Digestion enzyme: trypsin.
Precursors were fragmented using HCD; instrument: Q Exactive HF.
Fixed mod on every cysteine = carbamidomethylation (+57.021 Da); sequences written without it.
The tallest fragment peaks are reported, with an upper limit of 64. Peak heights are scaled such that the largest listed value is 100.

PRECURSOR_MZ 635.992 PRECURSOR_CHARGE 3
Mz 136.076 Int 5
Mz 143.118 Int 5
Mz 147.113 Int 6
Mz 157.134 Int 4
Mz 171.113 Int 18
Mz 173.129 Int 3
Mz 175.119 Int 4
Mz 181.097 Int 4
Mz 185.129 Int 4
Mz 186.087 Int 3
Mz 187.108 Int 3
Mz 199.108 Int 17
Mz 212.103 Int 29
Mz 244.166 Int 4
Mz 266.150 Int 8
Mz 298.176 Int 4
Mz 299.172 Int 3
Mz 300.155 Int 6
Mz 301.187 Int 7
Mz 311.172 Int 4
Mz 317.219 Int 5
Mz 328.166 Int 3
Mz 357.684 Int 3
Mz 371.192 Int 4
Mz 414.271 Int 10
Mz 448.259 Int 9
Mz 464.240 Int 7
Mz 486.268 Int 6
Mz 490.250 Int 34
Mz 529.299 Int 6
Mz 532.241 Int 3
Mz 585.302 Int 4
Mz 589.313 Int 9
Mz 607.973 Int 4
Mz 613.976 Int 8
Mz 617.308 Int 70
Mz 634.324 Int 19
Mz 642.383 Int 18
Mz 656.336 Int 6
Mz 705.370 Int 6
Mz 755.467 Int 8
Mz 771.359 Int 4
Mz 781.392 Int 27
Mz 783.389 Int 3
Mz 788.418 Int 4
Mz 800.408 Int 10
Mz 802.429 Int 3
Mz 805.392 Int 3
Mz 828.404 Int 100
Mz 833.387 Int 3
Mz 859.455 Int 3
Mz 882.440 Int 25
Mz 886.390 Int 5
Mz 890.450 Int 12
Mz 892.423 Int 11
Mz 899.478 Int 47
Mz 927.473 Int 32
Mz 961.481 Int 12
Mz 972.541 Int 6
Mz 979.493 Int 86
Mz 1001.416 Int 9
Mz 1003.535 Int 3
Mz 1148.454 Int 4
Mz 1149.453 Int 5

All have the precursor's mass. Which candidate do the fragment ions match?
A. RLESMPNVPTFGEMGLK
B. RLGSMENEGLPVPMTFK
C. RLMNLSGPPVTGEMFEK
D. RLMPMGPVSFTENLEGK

A fits best.

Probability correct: 0.99
Assignments: 143.118 = internal GL-CO, 147.113 = y1, 171.113 = internal GL, 181.097 = internal PT-H2O, 199.108 = internal PT, 212.103 = internal PN, 298.176 = internal VPT, 300.155 = b5-H2O++, 311.172 = internal PNV, 317.219 = y3, 357.684 = b6++, 448.259 = y4, 464.240 = b8++, 486.268 = b4, 490.250 = y9++, 532.241 = internal PTFGE, 589.313 = a5, 617.308 = b5, 634.324 = y6, 656.336 = b12-H2O++, 781.392 = y7, 800.408 = a7, 828.404 = b7, 882.440 = y8, 899.478 = a8, 927.473 = b8, 961.481 = y9-H2O, 979.493 = y9
Apparently also in the isolation window: DVRDVADDDM(ox)ILDIGPK (3+, m/z 634.98): 244.166 = y2, 301.187 = y3, 414.271 = y4, 529.299 = y5, 585.302 = b5, 642.383 = y6, 755.467 = y7, 771.359 = b7, 886.390 = b8, 1001.416 = b9, 1148.454 = b10